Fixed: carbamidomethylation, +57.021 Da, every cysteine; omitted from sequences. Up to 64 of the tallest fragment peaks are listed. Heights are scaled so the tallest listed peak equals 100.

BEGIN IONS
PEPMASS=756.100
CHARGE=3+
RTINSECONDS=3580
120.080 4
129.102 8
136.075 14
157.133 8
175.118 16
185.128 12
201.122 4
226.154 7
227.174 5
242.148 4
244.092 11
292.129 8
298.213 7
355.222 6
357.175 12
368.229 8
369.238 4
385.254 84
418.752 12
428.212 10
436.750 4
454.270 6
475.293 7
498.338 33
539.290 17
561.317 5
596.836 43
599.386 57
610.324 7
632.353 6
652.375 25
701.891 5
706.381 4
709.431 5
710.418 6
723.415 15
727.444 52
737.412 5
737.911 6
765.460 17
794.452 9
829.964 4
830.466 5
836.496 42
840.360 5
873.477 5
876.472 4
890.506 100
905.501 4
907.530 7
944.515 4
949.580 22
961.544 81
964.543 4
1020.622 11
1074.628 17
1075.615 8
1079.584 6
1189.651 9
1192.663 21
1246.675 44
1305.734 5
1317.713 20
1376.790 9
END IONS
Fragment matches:
890.506 → y7
385.254 → y3
961.544 → y8
599.386 → y5
727.444 → y6
1246.675 → y11
596.836 → b13(2+)
836.496 → b9
498.338 → y4
652.375 → b7
949.580 → b10
1192.663 → b13
1317.713 → y12
765.460 → b8
539.290 → b6
1074.628 → y9
175.118 → y1
136.075 → imm(Y)
185.128 → internal-AI
418.752 → b9(2+)
357.175 → internal-LAGD
244.092 → internal-AGD
1020.622 → b11
1376.790 → b15
1189.651 → y10
292.129 → internal-YQ
157.133 → internal-AI-28
368.229 → y3-17
226.154 → b2
475.293 → b10(2+)
298.213 → internal-AIL
710.418 → y6-17
355.222 → y6-18(2+)
709.431 → y6-18
873.477 → y7-17
227.174 → internal-IL
436.750 → y7-18(2+)
242.148 → internal-GAI
944.515 → y8-17
876.472 → b18-17(2+)
Possible sequences: {"PKGQGAILALAGDLAYQTLPLR": "high"}
Mods: none
Elemental formula: C103H172N28O29
Theoretical neutral mass: 2265.2845 Da
Matched intensity: 86%
Protein match: Lck-interacting transmembrane adapter 1 (LIME1, Q9H400)
Residues: 220-241
Taxon: Homo sapiens
Observed mass: 2265.278 Da

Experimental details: Organism of origin: Homo sapiens. Fragmentation type: HCD.